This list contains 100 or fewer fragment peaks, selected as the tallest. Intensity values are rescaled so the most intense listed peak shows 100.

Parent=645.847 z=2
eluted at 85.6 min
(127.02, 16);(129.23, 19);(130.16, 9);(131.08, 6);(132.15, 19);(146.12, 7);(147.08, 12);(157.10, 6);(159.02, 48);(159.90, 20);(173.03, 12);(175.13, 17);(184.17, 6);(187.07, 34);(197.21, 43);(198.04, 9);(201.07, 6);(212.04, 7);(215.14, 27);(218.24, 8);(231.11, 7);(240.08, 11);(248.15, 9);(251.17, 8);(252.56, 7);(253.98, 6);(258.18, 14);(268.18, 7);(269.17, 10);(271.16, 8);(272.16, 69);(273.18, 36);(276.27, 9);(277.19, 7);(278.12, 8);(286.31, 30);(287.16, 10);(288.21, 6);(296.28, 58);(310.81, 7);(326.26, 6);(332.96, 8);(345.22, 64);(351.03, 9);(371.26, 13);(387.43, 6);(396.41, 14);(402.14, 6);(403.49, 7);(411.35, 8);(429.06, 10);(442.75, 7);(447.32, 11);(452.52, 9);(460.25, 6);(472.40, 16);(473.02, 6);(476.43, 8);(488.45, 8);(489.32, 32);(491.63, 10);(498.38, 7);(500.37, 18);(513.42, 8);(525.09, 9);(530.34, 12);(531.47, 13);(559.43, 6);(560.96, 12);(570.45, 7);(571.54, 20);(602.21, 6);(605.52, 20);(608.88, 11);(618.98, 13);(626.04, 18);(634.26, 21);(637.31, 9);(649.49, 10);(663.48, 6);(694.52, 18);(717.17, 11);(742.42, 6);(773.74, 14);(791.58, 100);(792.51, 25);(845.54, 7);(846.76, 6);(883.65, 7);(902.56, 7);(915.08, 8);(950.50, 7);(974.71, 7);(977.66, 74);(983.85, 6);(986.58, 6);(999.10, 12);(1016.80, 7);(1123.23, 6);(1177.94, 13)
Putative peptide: LTVWPYWPTK
Confidence: 99%
Explained intensity: 45% | Bonds covered: 9 of 9 | Measured neutral mass: 1289.679 Da
Matched peaks: 129.23 is y(1)-H2O; 147.08 is y(1); 159.02 is imm(W); 187.07 is a(2); 197.21 is b(2)-H2O; 215.14 is b(2); 248.15 is y(2); 286.31 is a(3); 296.28 is b(3)-H2O; 345.22 is y(3); 396.41 is y(6)^2; 472.40 is a(4); 489.32 is y(7)^2; 500.37 is b(4); 513.42 is y(4)-H2O; 531.47 is y(4); 694.52 is y(5); 742.42 is b(6)-H2O; 791.58 is y(6); 792.51 is y(6)+i; 977.66 is y(7); 1177.94 is y(9)

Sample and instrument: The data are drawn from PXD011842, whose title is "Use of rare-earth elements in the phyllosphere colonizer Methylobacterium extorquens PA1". Sampled organism(s): Methylorubrum extorquens PA1. The sample: strain: PA1; material: bacterial cells. Peptides were generated by digestion with trypsin. Instrument: Orbitrap Fusion; fragmentation: HCD. Fragment masses are of low resolution, good to about 0.5 m/z.